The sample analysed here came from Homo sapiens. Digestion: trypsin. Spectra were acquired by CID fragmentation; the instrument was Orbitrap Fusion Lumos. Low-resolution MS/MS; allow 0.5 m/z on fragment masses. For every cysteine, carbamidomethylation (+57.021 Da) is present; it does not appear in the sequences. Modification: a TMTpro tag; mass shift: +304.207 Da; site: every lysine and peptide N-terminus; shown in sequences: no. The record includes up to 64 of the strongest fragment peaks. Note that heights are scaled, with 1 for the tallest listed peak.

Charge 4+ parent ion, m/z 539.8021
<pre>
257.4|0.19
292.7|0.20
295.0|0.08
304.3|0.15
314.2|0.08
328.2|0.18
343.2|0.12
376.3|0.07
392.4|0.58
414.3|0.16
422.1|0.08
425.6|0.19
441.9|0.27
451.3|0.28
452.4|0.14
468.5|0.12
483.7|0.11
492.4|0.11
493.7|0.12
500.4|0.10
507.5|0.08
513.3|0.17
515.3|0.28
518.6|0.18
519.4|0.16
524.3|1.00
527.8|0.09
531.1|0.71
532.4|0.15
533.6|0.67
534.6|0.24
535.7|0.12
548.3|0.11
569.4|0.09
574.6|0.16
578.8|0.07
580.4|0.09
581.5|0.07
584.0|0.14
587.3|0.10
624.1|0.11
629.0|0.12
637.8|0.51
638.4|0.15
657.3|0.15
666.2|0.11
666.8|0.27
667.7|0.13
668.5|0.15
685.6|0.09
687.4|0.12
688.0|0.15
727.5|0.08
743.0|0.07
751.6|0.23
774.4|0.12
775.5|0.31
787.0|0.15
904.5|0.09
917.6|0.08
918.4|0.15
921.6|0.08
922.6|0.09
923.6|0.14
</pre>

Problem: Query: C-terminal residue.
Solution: Lysine [K].

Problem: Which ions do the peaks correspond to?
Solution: 257.4 is b2++, 292.7 is b3++, 328.2 is b4++, 376.3 is b1+, 392.4 is b5++, 441.9 is b6++, 451.3 is y1+, 492.4 is b7++, 507.5 is y7++, 513.3 is b2+, 587.3 is y8++, 637.8 is y9++, 657.3 is b10++, 685.6 is y3+, 687.4 is y10++, 727.5 is b12-H2O++, 751.6 is y11++, 787.0 is y12++

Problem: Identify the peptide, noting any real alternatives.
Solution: {"AHAAQVTCVAASPHK": "confident"}

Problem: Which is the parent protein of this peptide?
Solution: Methylosome protein WDR77 (WDR77, Q9BQA1), residues 165 to 179.

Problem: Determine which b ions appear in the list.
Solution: b1, b2, b3, b4, b5, b6, b7 and b10.